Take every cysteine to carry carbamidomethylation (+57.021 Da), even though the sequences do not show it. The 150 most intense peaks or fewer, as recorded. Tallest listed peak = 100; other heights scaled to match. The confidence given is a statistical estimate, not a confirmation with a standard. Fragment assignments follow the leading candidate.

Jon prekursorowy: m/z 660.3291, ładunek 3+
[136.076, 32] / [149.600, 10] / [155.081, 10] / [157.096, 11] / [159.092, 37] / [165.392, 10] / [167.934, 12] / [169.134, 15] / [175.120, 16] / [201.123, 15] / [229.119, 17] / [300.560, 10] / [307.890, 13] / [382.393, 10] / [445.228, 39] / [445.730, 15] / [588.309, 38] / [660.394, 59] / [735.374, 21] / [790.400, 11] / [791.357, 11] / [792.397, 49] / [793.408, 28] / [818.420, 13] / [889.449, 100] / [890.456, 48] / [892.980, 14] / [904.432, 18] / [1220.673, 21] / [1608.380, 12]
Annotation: y1 +R at 175.12; y5 at 588.31; y6 +F at 735.37; y7 +G at 792.40; y8 +P at 889.45; y8++ at 445.23; y14++ at 818.42; b7 at 791.36; b8 +L at 904.43; internal PG at 155.08; imm. W at 159.09; y8++ isotope at 445.73; y8 isotope at 890.46
Best hit: VDEN[+0.9840]GKFLWPGFGENIR - probable, 95%
Mods: deamidation on N4
Formula: C91H131N23O27
Calculated monoisotopic mass: 1977.9585 Da
Mass error: +3.5 ppm
Share of listed intensity explained: 58%
Neutral mass: 1977.965 Da
Stretches of unproven order: V1-E3, N4-F7, G13-I16

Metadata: Protease used: trypsin. For these measurements the instrument was Q Exactive HF and fragmentation was done by HCD.